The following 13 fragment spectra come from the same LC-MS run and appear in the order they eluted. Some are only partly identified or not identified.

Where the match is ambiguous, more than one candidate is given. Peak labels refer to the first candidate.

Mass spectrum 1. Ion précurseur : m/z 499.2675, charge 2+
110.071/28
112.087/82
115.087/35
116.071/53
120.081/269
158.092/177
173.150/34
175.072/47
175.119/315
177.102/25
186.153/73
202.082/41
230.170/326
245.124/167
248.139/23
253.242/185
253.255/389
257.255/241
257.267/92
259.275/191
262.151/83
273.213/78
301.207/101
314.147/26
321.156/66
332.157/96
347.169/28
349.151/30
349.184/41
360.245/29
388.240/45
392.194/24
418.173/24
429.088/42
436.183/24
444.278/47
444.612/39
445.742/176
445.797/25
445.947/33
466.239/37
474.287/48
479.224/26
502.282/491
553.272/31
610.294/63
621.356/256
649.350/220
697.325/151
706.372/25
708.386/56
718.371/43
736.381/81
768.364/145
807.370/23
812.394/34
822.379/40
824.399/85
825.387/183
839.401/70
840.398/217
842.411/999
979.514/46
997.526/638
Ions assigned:
ion	m/z
y1	175.119
y2	262.151
y3	349.184
y5	553.272
y6	610.294
y7	697.325
b1	301.207
b2	388.240
b4	502.282
b5	649.350
b6	736.381
y1-NH3	158.092
y2-NH3	245.124
y3-NH3	332.157
y4-NH3	479.224
b6-H2O	718.371
a1	273.213
a2	360.245
a4	474.287
a5	621.356
a6	708.386
precursor	997.526
int(SGG)	202.082
int(SGGF)	349.151
R-NH3 immonium	112.087
F immonium	120.081
cleaved tag	230.170
Interpretation: [TMT6plex]-ASGGFSSR (high)
Formula: C39[13C]4H69N12[15N]O14

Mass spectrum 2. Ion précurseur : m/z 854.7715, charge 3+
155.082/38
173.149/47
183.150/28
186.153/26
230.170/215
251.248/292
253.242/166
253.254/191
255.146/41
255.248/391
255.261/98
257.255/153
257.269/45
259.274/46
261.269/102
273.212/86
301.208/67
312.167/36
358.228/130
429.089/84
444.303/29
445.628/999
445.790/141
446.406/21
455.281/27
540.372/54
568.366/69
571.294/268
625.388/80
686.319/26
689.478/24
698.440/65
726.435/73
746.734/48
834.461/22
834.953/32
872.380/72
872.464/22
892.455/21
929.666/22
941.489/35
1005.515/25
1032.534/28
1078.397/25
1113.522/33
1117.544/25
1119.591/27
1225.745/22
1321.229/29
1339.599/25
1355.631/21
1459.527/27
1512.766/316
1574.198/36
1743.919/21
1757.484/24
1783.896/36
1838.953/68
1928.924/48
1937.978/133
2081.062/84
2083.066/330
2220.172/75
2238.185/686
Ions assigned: no assignments
Interpretation: no reliable match

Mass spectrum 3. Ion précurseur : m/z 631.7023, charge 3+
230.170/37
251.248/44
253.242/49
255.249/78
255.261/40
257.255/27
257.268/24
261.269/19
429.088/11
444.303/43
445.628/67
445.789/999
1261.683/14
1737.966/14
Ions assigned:
ion	m/z
cleaved tag	230.170
Interpretation: [TMT6plex]-IK[TMT6plex]NETTNEEK[TMT6plex] (low)

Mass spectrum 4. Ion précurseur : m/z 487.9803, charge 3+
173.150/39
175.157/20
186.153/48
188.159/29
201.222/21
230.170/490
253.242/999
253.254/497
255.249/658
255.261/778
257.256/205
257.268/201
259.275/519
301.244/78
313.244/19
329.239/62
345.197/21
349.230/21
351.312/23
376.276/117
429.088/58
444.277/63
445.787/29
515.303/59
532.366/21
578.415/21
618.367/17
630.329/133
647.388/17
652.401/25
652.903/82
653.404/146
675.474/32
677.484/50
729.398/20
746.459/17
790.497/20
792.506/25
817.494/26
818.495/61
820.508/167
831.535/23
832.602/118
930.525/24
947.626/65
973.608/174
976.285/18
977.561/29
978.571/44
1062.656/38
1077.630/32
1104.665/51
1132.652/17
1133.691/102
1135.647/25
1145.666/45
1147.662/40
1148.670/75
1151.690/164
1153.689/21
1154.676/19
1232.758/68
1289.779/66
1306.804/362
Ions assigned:
ion	m/z
y1	376.276
y3	832.602
y4	947.626
y5	1062.656
y6	1133.691
b1	329.239
b3	515.303
b4	630.329
b5	729.398
a1	301.244
cleaved tag	230.170
Interpretation: [TMT6plex]-VADDVK[TMT6plex]K[TMT6plex] (high)
Formula: C57[13C]12H119N12[15N]3O18

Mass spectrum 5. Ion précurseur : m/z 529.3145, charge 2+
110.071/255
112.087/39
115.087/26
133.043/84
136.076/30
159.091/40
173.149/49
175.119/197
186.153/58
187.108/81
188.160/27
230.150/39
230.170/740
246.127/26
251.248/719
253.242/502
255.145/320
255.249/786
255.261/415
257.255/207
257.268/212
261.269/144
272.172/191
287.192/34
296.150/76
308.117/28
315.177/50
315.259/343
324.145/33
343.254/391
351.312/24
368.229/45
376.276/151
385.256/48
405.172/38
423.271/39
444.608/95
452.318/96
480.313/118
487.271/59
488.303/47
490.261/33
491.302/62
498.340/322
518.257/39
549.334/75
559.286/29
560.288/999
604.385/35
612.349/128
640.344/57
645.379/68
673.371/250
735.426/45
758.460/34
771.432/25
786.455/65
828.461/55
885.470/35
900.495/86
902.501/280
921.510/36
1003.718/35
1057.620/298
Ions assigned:
ion	m/z
y1	175.119
y2	272.172
y3	385.256
y4	498.340
y7	771.432
b1	287.192
b4	560.288
b5	673.371
b6	786.455
y2-NH3	255.145
y3-NH3	368.229
a5	645.379
a6	758.460
precursor	1057.620
R-NH3 immonium	112.087
cleaved tag	230.170
Interpretation: [TMT6plex]-GGTDILPR (moderate)

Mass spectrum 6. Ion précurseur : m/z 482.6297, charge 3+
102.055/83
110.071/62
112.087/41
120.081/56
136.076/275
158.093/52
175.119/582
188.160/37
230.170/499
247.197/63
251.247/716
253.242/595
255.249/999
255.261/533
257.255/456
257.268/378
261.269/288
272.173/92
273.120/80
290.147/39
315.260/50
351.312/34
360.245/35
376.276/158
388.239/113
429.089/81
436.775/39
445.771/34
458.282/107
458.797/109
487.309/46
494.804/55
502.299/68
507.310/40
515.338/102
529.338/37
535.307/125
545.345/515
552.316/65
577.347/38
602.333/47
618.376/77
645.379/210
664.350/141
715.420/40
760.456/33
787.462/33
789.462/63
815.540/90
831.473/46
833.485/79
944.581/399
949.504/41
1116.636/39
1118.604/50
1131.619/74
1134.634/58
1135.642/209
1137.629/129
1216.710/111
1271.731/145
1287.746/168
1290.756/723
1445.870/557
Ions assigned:
ion	m/z
y1	175.119
y2	290.147
y4	502.299
y6^2+	494.804
y7^2+	552.316
b2	458.282
b3	815.540
b4	944.581
b5^2+	529.338
y1-NH3	158.093
y2-NH3	273.120
a1	315.260
precursor	1445.870
E immonium	102.055
R-NH3 immonium	112.087
cleaved tag	230.170
Interpretation: [TMT6plex]-IDK[TMT6plex]ELVDR (high)
Formula: C58[13C]8H114N14[15N]2O19

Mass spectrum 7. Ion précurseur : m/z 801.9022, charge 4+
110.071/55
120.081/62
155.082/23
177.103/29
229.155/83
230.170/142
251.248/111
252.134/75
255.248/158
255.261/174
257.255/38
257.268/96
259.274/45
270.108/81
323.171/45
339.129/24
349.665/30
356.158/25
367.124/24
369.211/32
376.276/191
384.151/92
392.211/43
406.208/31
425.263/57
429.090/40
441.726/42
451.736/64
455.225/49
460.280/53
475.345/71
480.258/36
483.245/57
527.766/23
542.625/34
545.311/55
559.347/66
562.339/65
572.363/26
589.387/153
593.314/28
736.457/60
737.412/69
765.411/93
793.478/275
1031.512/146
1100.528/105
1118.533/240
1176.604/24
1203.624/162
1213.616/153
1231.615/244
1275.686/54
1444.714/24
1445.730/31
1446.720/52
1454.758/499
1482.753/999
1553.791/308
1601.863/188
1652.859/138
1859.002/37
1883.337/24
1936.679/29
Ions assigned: no assignments
Interpretation: no peptide assigned

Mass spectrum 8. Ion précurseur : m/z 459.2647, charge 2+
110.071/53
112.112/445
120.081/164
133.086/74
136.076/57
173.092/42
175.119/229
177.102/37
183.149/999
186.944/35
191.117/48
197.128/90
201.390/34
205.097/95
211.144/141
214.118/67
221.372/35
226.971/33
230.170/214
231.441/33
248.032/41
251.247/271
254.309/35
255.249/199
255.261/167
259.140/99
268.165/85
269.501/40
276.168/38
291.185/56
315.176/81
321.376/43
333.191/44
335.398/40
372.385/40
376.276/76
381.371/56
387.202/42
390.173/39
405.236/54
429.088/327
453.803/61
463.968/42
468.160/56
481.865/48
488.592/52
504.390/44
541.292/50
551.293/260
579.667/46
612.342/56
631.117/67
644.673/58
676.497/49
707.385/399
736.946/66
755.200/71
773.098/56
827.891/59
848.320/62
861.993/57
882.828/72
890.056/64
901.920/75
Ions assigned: no assignments
Interpretation: no reliable match

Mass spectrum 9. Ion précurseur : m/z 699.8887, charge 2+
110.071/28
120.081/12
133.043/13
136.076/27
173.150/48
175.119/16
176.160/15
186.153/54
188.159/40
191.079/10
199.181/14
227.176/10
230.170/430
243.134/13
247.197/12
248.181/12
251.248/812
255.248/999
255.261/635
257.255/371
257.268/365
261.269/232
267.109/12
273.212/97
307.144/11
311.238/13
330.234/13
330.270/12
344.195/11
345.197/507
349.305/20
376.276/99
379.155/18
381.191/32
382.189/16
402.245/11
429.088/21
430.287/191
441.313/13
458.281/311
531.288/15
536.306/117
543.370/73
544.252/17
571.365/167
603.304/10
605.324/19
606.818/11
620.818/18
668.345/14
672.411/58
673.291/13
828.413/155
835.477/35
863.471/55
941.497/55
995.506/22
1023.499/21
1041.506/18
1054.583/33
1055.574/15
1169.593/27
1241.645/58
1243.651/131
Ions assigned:
ion	m/z
y1	376.276
y2	536.306
y4	828.413
y5	941.497
y6	1054.583
b1	345.197
b2	458.281
b3	571.365
b5	863.471
b6	1023.499
a2	430.287
a3	543.370
a5	835.477
a6	995.506
C(cam) immonium	133.043
Y immonium	136.076
cleaved tag	230.170
Interpretation: [TMT6plex]-DLIEYC[Carbamidomethyl]K[TMT6plex] (low)

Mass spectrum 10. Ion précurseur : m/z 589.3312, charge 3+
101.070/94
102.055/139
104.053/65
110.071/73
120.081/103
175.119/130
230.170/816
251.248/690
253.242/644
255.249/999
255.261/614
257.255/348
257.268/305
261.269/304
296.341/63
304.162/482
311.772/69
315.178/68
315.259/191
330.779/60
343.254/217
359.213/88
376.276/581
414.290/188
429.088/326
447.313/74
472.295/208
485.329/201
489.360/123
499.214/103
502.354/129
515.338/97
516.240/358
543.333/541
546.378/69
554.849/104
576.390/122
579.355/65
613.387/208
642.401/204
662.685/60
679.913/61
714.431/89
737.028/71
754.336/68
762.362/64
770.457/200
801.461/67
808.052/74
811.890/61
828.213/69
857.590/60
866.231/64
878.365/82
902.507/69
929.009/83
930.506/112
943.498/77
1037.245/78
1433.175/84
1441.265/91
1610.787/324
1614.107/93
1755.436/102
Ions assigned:
ion	m/z
y1	376.276
y2	489.360
y3	576.390
b1	343.254
b2	414.290
b3	485.329
b4	613.387
b5	714.431
b6	801.461
b7	930.506
a1	315.259
a7	902.507
Q immonium	101.070
E immonium	102.055
M immonium	104.053
cleaved tag	230.170
Interpretation: [TMT6plex]-LAAQTSEMESLK[TMT6plex] (very high)
Formula: C70[13C]8H134N16[15N]2O25S

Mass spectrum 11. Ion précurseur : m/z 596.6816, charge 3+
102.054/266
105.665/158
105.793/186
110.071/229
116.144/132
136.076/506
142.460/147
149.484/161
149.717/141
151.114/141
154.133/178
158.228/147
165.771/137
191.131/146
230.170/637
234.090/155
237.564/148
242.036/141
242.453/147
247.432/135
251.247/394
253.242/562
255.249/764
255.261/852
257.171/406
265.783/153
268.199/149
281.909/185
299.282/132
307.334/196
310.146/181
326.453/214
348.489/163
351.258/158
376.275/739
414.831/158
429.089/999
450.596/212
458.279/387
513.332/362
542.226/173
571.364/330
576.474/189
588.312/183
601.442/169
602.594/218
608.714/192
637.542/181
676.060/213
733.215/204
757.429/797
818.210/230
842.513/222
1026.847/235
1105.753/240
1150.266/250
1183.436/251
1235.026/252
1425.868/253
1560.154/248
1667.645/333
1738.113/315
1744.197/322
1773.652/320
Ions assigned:
ion	m/z
y1	376.275
y2	513.332
y2^2+	257.171
b2	458.279
b3	571.364
b5	757.429
E immonium	102.054
H immonium	110.071
Y immonium	136.076
cleaved tag	230.170
Interpretation: [TMT6plex]-EVLEGLEYLHK[TMT6plex] (low)

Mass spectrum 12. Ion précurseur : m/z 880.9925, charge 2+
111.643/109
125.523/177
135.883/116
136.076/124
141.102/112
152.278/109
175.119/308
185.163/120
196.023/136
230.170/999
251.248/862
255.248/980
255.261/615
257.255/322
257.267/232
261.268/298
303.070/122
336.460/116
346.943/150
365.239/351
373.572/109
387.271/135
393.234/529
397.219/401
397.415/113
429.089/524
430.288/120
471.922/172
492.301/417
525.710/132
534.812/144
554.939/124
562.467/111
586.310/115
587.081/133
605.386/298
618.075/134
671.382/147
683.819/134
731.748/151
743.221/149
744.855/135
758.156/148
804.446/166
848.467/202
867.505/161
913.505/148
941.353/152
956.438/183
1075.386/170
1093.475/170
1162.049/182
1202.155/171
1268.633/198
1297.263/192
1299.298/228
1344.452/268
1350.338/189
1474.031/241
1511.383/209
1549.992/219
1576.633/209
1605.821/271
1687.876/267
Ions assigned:
ion	m/z
y1	175.119
y7	671.382
y9	913.505
b1	393.234
b2	492.301
b3	605.386
b5	848.467
y4-NH3	397.219
a1	365.239
Y immonium	136.076
cleaved tag	230.170
Interpretation: [TMT6plex]-YVLNEELSGLPAAR (moderate)

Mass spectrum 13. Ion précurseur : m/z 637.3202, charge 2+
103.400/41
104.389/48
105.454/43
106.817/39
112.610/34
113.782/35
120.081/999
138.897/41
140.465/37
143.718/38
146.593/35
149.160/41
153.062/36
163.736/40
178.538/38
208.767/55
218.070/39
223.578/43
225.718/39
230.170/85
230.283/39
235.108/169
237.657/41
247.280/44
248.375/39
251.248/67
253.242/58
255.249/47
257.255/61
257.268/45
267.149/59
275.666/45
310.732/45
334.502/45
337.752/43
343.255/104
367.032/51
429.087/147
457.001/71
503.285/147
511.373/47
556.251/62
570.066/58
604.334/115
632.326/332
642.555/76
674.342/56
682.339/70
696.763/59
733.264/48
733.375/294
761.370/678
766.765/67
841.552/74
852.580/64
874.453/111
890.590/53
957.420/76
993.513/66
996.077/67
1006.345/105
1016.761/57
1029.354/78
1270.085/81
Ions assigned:
ion	m/z
b1	343.255
b2	503.285
b3	632.326
b4	761.370
b5	874.453
y2-H2O	235.108
a3	604.334
a4	733.375
F immonium	120.081
cleaved tag	230.170
Interpretation: [TMT6plex]-LC[Carbamidomethyl]EELFFS (low)

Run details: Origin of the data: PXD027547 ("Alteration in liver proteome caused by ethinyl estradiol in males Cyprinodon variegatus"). The sample comes from Cyprinodon variegatus. Conditions of this sample: run type: fraction series; material: liver; sex: male; TMT mix: 5 ethinyl estradiol 100 ng/L pools and 5 solvent control (DMSO) pools; time: 7 days exposure. Digestion: trypsin. Acquisition instrument: LTQ Orbitrap Elite.